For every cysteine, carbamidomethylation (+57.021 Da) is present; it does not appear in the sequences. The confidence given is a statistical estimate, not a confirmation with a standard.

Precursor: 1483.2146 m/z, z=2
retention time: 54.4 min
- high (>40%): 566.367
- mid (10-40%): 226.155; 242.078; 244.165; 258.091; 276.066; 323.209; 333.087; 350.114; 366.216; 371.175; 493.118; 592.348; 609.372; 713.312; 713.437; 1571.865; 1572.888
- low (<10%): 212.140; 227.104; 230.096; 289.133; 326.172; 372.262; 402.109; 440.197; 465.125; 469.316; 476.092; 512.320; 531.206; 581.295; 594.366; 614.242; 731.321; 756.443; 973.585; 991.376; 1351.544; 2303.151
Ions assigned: no assignments
Suggested sequence: not identified
Observed mass: 2964.415 Da

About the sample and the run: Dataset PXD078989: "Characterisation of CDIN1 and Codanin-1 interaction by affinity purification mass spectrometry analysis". The biological source of the sample is Homo sapiens. Experimental condition: strain: HUDEP-2. Proteolytic enzyme: trypsin. Instrument: Q Exactive, HCD.